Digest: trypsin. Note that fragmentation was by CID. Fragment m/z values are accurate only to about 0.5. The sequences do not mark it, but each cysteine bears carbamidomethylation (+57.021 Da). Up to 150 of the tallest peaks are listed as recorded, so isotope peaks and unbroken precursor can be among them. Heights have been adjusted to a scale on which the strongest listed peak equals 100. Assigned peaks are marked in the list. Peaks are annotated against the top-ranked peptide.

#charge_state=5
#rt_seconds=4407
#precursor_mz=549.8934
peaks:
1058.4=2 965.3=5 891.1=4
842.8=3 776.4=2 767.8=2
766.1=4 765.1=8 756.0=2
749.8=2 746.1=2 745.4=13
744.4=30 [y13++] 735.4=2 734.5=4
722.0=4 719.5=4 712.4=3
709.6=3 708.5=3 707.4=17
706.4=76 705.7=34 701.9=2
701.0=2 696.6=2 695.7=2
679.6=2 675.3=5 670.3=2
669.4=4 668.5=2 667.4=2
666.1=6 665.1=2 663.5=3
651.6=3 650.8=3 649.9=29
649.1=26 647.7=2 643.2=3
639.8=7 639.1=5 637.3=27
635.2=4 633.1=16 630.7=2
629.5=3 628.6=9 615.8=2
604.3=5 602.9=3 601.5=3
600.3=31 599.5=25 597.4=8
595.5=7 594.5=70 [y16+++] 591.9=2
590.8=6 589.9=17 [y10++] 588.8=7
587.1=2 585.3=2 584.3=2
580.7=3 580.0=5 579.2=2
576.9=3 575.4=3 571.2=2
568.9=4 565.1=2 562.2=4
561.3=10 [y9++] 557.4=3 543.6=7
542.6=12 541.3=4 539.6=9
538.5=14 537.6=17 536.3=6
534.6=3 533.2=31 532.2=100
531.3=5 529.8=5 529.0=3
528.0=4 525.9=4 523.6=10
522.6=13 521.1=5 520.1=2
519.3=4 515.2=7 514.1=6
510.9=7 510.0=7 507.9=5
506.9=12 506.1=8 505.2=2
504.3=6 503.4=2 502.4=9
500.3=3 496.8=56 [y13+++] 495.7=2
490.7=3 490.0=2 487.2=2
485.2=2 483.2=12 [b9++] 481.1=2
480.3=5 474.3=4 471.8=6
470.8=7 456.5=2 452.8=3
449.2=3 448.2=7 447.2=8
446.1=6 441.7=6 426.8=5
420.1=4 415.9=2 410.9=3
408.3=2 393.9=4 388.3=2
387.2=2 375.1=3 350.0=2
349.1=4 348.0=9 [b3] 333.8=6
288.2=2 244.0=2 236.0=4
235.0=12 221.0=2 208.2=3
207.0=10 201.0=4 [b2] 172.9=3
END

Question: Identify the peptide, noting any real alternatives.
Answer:
1. SLFSSAENEPPVPLVGNWRPPQPVK [0.99]

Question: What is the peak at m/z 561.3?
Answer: At m/z 561.3 the ion is y9++, which denotes the last 9 residues (NWRPPQPVK), charge 2+.